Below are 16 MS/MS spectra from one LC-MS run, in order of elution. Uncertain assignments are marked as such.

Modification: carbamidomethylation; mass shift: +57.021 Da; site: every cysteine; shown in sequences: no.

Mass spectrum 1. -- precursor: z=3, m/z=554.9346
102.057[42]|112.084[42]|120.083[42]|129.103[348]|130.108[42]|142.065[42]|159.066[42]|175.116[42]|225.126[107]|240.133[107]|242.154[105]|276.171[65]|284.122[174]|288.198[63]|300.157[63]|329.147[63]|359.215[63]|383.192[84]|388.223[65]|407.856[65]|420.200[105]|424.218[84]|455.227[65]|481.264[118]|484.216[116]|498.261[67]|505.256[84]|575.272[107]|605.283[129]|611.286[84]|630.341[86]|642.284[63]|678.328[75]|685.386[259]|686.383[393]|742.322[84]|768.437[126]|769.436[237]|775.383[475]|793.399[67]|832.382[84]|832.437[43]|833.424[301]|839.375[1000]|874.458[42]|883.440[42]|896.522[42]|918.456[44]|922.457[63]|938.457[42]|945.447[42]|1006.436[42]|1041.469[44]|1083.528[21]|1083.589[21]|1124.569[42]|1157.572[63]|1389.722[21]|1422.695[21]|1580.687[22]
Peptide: LQEAPDAVPHGEM(ox)PR
Confidence: 0.99
Precursor mass error: -0.7 ppm | Intensity explained: 33%
Ion assignments: 839.375 -> y7, 605.283 -> y5, 225.126 -> b2-NH3, 242.154 -> b2, 420.200 -> y7++, 383.192 -> int(PDAV), 424.218 -> b4-H2O, 505.256 -> y9++, 611.286 -> y11++, 742.322 -> y6, 329.147 -> int(QEA), 1157.572 -> y11-CH4SO, 102.057 -> Imm-E, 175.116 -> y1, 874.458 -> y8-CH4SO, 938.457 -> y8

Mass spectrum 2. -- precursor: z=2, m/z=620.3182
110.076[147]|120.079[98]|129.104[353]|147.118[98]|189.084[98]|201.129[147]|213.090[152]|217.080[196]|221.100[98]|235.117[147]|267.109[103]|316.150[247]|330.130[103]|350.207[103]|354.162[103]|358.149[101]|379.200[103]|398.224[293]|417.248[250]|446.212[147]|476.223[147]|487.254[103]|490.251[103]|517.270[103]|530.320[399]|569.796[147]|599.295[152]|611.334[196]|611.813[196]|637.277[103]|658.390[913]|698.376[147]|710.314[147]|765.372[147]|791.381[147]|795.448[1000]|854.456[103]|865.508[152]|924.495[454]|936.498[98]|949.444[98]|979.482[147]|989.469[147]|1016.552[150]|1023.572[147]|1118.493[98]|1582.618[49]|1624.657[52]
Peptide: TDVEHQLLER
Confidence: 0.99
Precursor mass error: -3.0 ppm | Intensity explained: 51%
Ion assignments: 795.448 -> y6, 658.390 -> y5, 924.495 -> y7, 530.320 -> y4, 398.224 -> y6++, 417.248 -> y3, 316.150 -> b3, 217.080 -> b2, 611.813 -> p-NH3++, 569.796 -> y9++, 710.314 -> b6, 1023.572 -> y8, 267.109 -> int(EH), 189.084 -> a2

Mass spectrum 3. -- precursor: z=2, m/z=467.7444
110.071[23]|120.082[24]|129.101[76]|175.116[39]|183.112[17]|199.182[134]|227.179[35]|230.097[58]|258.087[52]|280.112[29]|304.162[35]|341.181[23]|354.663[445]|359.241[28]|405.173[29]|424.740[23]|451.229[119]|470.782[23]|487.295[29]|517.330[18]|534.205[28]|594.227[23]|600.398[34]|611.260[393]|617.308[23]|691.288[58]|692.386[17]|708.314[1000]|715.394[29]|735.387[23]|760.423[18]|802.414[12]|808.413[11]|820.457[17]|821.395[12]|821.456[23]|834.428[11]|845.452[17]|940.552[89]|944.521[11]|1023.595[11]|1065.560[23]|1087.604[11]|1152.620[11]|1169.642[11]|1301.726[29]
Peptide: LLPCFER
Confidence: 0.50
Other possibilities: ILPCFER (0.50)
The I/L forms fit the peaks equally well.
Ion assignments, assuming the first: 708.314 -> y5, 354.663 -> y5++, 611.260 -> y4, 199.182 -> a2, 451.229 -> y3, 691.288 -> y5-NH3, 175.116 -> y1, 227.179 -> b2, 304.162 -> y2, 534.205 -> int(PCFE), 120.082 -> Imm-F, 594.227 -> y4-NH3, 821.395 -> y6

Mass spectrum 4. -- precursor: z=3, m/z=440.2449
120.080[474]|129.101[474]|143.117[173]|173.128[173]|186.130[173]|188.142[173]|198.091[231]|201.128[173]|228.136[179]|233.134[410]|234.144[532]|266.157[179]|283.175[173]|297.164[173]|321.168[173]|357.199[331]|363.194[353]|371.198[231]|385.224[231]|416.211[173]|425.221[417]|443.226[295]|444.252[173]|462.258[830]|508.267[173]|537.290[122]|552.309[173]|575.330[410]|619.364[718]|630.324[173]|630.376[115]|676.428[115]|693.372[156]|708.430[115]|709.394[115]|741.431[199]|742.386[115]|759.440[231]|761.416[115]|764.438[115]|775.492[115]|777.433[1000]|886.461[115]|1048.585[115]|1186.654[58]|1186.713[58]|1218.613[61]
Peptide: AGVNTVTTLVESK
Confidence: 0.99
Precursor mass error: -0.9 ppm | Intensity explained: 43%
Ion assignments: 777.433 -> y7, 462.258 -> y4, 234.144 -> y2, 129.101 -> y1-H2O, 425.221 -> b5-H2O, 575.330 -> y5, 363.194 -> y3, 443.226 -> b5, 759.440 -> y7-H2O, 228.136 -> b3, 444.252 -> y4-H2O, 537.290 -> y10-H2O++

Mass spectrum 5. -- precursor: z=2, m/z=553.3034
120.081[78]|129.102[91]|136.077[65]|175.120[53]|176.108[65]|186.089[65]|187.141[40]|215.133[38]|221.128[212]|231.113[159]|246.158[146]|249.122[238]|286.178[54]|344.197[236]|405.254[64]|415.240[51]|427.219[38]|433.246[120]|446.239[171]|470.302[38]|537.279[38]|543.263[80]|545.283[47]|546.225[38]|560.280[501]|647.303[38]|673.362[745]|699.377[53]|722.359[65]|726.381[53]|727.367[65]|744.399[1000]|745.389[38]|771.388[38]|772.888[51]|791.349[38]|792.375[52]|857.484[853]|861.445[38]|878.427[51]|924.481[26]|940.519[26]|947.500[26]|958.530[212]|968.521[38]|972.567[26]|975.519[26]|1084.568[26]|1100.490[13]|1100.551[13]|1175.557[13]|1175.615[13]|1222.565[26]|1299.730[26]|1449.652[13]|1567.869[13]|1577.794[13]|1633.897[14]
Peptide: FTIAINAEAR
Confidence: 0.99
Precursor mass error: -0.5 ppm | Intensity explained: 78%
Ion assignments: 744.399 -> y7, 857.484 -> y8, 673.362 -> y6, 560.280 -> y5, 249.122 -> b2, 344.197 -> b3-H2O, 221.128 -> a2, 958.530 -> y9, 446.239 -> y4, 231.113 -> b2-H2O, 246.158 -> y2, 433.246 -> b4, 120.081 -> Imm-F, 186.089 -> int(NA), 727.367 -> y7-NH3, 286.178 -> int(TIA), 175.120 -> y1, 726.381 -> y7-H2O, 415.240 -> b4-H2O, 940.519 -> y9-H2O

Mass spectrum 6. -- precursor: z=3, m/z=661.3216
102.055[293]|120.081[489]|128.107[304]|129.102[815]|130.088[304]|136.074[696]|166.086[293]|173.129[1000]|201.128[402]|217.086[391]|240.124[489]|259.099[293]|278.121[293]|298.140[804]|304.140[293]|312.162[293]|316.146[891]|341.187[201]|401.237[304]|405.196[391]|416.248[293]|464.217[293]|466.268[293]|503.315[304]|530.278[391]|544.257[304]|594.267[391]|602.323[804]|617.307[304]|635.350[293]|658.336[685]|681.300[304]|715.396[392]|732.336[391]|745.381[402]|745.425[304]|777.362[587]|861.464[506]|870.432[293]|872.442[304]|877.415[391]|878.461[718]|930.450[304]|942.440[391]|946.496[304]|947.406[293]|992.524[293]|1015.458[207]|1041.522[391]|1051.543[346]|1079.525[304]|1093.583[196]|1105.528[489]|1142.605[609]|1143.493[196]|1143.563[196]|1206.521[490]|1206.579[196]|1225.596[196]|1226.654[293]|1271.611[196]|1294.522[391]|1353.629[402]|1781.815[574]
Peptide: VTDLSLM(ox)TYYM(ox)EKDIK
Confidence: 0.90
Precursor mass error: +0.3 ppm | Intensity explained: 36%
Ion assignments: 173.129 -> a2, 316.146 -> b3, 129.102 -> y1-H2O, 298.140 -> b3-H2O, 878.461 -> y7-CH4SO, 136.074 -> Imm-Y, 777.362 -> y12++, 1781.815 -> y14, 1105.528 -> y8, 1353.629 -> y10, 715.396 -> y6-CH4SO, 1041.522 -> y8-CH4SO, 130.088 -> y1-NH3, 503.315 -> y4, 544.257 -> y8-H2O++, 102.055 -> Imm-E, 1206.579 -> y9

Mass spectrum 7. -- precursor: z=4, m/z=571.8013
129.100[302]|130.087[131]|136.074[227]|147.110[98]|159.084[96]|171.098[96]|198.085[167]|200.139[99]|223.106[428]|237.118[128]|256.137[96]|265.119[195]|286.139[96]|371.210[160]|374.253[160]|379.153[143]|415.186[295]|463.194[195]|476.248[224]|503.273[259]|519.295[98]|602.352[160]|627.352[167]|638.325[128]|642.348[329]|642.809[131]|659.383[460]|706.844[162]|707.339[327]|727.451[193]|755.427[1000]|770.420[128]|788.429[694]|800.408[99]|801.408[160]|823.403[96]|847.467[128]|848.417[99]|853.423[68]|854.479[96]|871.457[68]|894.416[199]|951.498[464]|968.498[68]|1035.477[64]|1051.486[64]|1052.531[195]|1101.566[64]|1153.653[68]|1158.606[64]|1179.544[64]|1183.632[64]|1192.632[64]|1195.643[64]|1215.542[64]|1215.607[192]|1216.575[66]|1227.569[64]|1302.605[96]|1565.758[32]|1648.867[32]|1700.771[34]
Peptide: KVIGDELVQSYTYEGVEAKR
Confidence: 0.90
Precursor mass error: +0.6 ppm | Intensity explained: 53% | Species: Cyprinus carpio
Ion assignments: 755.427 -> b7, 788.429 -> y7, 951.498 -> y8, 659.383 -> y6, 642.348 -> b6, 707.339 -> y12-NH3++, 415.186 -> int(IGDE), 136.074 -> Imm-Y, 476.248 -> y8++, 1052.531 -> y9, 265.119 -> int(YT), 1215.607 -> y10, 706.844 -> y12-H2O++, 374.253 -> y3, 602.352 -> y5, 642.809 -> y11-H2O++, 770.420 -> y7-H2O, 200.139 -> int(AK), 286.139 -> int(IGD)

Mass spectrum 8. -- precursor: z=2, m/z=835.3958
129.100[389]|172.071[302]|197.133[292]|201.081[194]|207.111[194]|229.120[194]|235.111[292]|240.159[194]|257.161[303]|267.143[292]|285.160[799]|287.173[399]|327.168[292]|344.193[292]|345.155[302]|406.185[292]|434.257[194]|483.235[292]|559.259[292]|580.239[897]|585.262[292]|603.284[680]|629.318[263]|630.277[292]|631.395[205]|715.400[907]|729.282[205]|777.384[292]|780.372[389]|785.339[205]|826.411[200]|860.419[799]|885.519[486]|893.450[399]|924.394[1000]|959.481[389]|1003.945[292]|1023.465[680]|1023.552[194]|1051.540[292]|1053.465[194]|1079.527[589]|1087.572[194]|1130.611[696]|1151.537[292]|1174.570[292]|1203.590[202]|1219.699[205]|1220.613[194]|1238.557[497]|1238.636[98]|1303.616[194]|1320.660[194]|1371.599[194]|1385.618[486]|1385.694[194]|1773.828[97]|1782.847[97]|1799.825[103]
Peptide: NGIFSQVGSISGDGM(ox)GK
Confidence: 0.90
Precursor mass error: -0.4 ppm | Intensity explained: 34%
Ion assignments: 924.394 -> y10, 580.239 -> y6, 285.160 -> b3, 1023.465 -> y11, 1238.557 -> y13, 1385.618 -> y14, 129.100 -> y1-H2O, 257.161 -> a3, 172.071 -> b2, 267.143 -> b3-H2O, 344.193 -> y4-CH4SO, 630.277 -> b6-NH3, 1151.537 -> y12, 1174.570 -> y13-CH4SO

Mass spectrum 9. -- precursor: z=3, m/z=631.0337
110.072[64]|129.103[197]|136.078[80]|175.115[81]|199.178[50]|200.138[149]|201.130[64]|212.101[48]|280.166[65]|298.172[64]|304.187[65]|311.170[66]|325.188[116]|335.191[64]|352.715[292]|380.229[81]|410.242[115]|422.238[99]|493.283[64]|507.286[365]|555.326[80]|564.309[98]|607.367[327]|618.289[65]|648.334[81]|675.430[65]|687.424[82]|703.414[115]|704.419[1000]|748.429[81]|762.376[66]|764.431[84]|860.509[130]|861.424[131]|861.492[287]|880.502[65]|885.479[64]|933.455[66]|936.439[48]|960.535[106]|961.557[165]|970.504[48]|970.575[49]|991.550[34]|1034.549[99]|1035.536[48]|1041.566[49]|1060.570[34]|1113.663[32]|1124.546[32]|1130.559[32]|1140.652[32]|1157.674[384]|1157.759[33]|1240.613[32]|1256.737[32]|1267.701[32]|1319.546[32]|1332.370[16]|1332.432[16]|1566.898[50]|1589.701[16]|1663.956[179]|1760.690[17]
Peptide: NLPPGGVVPVTGVPPHVVR
Confidence: 0.99
Precursor mass error: -2.5 ppm | Intensity explained: 53%
Ion assignments: 704.419 -> y6, 1157.674 -> y11, 607.367 -> y5, 352.715 -> y6++, 1663.956 -> y17, 961.557 -> y9, 200.138 -> a2, 860.509 -> y8, 325.188 -> b3, 410.242 -> int(PGGVV), 422.238 -> b4, 555.326 -> y17+++, 311.170 -> int(PGGV), 304.187 -> y5++, 880.502 -> y18-NH3++, 110.072 -> Imm-H, 493.283 -> y4-NH3, 1566.898 -> y16, 212.101 -> int(PGG), 1140.652 -> y11-NH3, 1256.737 -> y12, 1267.701 -> b14-NH3

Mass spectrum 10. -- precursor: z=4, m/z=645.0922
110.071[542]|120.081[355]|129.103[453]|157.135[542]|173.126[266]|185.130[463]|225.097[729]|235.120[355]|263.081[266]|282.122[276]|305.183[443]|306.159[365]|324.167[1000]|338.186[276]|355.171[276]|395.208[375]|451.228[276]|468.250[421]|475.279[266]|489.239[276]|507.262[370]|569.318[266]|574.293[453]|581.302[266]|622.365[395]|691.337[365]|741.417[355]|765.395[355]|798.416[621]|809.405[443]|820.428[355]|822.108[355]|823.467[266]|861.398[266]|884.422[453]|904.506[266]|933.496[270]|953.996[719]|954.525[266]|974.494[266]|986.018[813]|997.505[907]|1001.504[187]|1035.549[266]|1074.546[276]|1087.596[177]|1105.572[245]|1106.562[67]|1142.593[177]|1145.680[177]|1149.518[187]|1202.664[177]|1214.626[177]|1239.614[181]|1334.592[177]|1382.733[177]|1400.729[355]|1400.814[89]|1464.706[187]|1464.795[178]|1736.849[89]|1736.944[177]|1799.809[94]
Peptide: LAVSHVPHSGKPQELLDM(ox)FGISAK
Confidence: 0.90
Precursor mass error: -0.9 ppm | Intensity explained: 51%
Ion assignments: 324.167 -> int(VSH), 997.505 -> y9, 986.018 -> y18++, 798.416 -> y22+++, 110.071 -> Imm-H, 157.135 -> a2, 185.130 -> b2, 129.103 -> y1-H2O, 884.422 -> y8, 305.183 -> y3, 468.250 -> int(PQEL), 622.365 -> y6, 395.208 -> int(AVSH), 306.159 -> int(VSH-H2O), 820.428 -> y8-CH4SO, 120.081 -> Imm-F, 765.395 -> y21+++, 822.108 -> y23+++, 282.122 -> int(HSG), 489.239 -> int(LLDM(ox)), 475.279 -> y5, 823.467 -> b8-H2O, 1035.549 -> y19++, 1239.614 -> y11

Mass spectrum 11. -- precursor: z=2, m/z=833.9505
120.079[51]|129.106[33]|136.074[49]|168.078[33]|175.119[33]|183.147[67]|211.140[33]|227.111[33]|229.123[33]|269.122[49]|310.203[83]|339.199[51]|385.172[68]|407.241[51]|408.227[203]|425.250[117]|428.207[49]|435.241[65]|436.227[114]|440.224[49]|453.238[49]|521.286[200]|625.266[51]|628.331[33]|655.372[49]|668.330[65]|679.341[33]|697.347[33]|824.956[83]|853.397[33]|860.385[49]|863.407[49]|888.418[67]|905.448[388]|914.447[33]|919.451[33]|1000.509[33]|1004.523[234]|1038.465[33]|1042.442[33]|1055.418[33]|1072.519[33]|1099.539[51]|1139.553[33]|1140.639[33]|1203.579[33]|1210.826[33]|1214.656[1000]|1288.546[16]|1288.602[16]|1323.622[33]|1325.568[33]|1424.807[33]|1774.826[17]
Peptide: QGGPIPIVPTADFQAR
Confidence: 0.90
Precursor mass error: +1.6 ppm | Intensity explained: 61%
Ion assignments: 1214.656 -> y11, 905.448 -> y8, 1004.523 -> y9, 521.286 -> y4, 425.250 -> a5, 436.227 -> b5-NH3, 824.956 -> p-H2O++, 385.172 -> int(PTAD), 888.418 -> y8-NH3, 435.241 -> b5-H2O, 120.079 -> Imm-F, 453.238 -> b5, 655.372 -> y12-H2O++, 168.078 -> b2-H2O, 175.119 -> y1, 1424.807 -> y13

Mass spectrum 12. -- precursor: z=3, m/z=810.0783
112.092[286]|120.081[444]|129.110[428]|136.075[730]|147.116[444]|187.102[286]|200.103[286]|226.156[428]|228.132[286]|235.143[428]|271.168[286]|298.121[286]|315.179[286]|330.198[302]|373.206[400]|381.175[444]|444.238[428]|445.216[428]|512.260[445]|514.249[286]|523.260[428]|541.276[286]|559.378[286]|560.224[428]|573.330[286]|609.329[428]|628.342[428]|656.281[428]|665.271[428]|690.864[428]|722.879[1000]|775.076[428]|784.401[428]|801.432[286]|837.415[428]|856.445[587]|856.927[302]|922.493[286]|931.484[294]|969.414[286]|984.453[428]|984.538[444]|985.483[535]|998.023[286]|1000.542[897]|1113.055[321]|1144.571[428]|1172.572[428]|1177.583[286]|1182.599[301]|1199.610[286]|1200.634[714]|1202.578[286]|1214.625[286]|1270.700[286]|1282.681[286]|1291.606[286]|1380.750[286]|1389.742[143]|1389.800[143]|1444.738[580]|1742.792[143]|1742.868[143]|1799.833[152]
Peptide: WKEWSPGLPM(ox)SIDADVKDLPK
Confidence: 0.90
Precursor mass error: -0.6 ppm | Intensity explained: 22%
Ion assignments: 722.879 -> y13++, 1000.542 -> y9, 1200.634 -> y11, 856.445 -> y16++, 1444.738 -> y13, 226.156 -> y2-H2O, 1113.055 -> y20-NH3++, 228.132 -> y4-NH3++, 315.179 -> b2, 541.276 -> b9++

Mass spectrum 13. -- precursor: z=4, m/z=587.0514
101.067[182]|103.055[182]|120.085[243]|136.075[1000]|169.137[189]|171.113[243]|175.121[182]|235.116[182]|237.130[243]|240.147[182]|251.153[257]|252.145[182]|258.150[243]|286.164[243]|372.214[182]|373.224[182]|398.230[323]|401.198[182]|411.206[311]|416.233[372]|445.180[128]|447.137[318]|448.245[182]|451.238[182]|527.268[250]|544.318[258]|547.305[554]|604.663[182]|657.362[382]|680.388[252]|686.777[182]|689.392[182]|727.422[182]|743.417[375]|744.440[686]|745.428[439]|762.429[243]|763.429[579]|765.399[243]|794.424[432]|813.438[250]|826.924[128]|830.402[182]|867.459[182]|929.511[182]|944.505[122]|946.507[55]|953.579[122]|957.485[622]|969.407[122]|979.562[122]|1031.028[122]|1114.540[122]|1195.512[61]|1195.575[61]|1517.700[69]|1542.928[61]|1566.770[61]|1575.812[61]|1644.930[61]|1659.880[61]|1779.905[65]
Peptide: AVVPSVYLDDDTIYHLQPSGR
Confidence: 0.90
Precursor mass error: +2.8 ppm | Intensity explained: 27%
Ion assignments: 136.075 -> Imm-Y, 957.485 -> y8, 794.424 -> y7, 657.362 -> y6, 416.233 -> y4, 447.137 -> int(DDDT), 527.268 -> y5-NH3, 171.113 -> b2, 175.121 -> y1, 944.505 -> b9

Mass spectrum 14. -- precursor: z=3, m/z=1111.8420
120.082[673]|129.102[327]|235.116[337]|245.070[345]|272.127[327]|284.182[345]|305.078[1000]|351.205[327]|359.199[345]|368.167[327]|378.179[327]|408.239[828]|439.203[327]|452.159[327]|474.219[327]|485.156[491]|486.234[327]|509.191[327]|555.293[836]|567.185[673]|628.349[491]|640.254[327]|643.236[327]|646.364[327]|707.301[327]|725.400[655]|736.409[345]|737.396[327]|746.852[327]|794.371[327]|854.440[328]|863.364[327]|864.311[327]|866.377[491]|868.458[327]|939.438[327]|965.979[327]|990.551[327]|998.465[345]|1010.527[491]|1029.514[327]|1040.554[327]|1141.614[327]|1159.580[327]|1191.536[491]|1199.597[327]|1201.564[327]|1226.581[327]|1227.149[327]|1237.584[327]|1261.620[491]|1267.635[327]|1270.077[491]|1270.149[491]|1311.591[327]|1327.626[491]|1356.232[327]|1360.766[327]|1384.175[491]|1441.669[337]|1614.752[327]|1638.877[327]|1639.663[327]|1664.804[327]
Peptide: (ac)-M(ox)DFDLDSAVGDDEVKKQEGNEVEGLFGFGK
Confidence: 0.90
Precursor mass error: +0.3 ppm | Intensity explained: 30% | Species: Cyprinus carpio
Ion assignments: 305.078 -> b2, 555.293 -> y5, 120.082 -> Imm-F, 567.185 -> b4, 725.400 -> y7, 1261.620 -> y24-NH3++, 1327.626 -> y25++, 1384.175 -> y26++, 1441.669 -> y27++, 854.440 -> y8, 129.102 -> y1-H2O, 351.205 -> y3, 746.852 -> y14-H2O++, 864.311 -> b7-H2O, 1226.581 -> y23++

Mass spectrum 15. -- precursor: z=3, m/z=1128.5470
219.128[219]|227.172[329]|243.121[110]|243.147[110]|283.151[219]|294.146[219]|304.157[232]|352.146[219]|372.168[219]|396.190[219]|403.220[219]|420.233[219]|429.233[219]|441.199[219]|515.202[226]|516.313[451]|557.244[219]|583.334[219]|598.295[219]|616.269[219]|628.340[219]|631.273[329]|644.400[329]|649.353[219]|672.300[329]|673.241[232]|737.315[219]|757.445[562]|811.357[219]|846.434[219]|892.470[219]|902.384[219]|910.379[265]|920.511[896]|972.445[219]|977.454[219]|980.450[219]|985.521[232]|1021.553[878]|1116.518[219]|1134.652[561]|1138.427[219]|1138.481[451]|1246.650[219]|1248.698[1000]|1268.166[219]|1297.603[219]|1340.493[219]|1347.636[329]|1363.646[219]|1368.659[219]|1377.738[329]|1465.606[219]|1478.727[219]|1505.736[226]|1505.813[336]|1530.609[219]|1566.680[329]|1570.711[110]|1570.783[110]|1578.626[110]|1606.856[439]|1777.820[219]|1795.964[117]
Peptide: ILSDPDDDTKGFFDPNTQENLTYLQLVER
Confidence: 0.90
Precursor mass error: -0.4 ppm | Intensity explained: 40%
Ion assignments: 1248.698 -> y10, 920.511 -> y7, 1021.553 -> y8, 757.445 -> y6, 1134.652 -> y9, 516.313 -> y4, 1606.856 -> y13, 1505.813 -> y12, 227.172 -> b2, 1377.738 -> y11, 1566.680 -> b14, 304.157 -> y2, 429.233 -> b4, 1363.646 -> y23-NH3++, 1777.820 -> b16, 1570.711 -> y27-NH3++

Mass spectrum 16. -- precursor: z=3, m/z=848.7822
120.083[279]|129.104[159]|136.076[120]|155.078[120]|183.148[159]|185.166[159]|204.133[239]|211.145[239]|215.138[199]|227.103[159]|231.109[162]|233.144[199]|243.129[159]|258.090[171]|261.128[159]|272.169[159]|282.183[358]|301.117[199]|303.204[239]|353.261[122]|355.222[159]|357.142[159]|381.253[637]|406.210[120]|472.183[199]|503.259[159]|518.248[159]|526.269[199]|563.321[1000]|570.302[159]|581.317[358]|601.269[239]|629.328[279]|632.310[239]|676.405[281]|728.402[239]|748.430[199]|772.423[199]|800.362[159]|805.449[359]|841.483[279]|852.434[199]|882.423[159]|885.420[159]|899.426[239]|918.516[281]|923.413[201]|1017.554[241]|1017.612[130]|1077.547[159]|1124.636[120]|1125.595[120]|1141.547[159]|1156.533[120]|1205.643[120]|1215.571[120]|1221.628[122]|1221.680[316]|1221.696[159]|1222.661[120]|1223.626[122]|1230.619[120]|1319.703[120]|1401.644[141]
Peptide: AEFPLAVIPEMNSQVLELPYVGK
Confidence: 0.90
Precursor mass error: -3.8 ppm | Intensity explained: 36%
Ion assignments: 563.321 -> y5, 381.253 -> int(PLAV), 805.449 -> y7, 282.183 -> int(PLA), 676.405 -> y6, 841.483 -> b8, 120.083 -> Imm-F, 629.328 -> b6, 204.133 -> y2, 303.204 -> y3, 728.402 -> b7, 852.434 -> y15++, 129.104 -> y1-H2O, 1017.612 -> y9, 136.076 -> Imm-Y

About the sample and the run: Derived from Cyprinus carpio. Mucus solubilized in urea/thiourea/CHAPS lysis buffer, sonicated; 1D SDS-PAGE, silver staining, in-gel trypsin digestion; nano-LC on a 25 cm PepMap C18 column, TripleTOF 5600+ with IDA library runs and SWATH quantification. The sample: material: skin mucus; treatment: Ichthyophthirius multifiliis exposure by cohabitation; time: 9 days post-exposure; group: exposed 9 days. The peptides result from digestion with trypsin. Acquisition was done on TripleTOF 5600.